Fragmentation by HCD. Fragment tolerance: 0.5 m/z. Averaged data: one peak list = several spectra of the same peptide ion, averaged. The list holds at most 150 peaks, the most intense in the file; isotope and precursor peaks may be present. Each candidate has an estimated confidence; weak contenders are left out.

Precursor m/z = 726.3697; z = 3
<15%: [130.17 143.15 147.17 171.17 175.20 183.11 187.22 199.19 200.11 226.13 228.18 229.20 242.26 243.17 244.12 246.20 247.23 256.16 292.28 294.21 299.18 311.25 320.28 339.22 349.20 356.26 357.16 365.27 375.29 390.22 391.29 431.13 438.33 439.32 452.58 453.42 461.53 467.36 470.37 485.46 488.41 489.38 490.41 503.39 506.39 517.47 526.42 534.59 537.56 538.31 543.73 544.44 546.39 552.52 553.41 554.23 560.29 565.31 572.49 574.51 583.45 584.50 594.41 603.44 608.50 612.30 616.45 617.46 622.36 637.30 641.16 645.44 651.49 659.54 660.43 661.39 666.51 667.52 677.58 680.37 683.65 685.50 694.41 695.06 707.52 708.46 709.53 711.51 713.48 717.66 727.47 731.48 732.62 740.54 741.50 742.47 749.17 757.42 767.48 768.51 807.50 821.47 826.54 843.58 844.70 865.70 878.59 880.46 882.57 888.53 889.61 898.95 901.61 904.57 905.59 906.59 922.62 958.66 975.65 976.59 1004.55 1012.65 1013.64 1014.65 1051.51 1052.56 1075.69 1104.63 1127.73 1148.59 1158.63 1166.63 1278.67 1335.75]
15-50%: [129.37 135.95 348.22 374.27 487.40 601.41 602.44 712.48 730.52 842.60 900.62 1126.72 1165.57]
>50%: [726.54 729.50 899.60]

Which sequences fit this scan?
{"YKVDGGSNTENLGLQNIQAR": "almost certain"}

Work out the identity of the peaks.
899.60 y8
729.50 y6
601.41 y5
900.62 y8 13C
487.40 y4
730.52 y6 13C
374.27 y3
602.44 y5 13C
842.60 y7
1165.57 b11
712.48 y6-17
1126.72 y10
246.20 y2
882.57 y8-17
356.26 y3-18
1012.65 y9
1051.51 b10
175.20 y1
904.57 b9-18
583.45 b11^2 or y5-18
292.28 b2
821.47 b8
1166.63 b11 13C
1013.64 y9 13C
843.58 y7 13C
228.18 y2-18
659.54 b13-18^2
506.39 b4
1127.73 y10 13C
1335.75 b13
1052.56 b10 13C
391.29 b3
375.29 y3 13C
713.48 y6-17 13C
1278.67 b12

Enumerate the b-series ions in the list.
b2, b3, b4, b8, b10, b11, b12 and b13.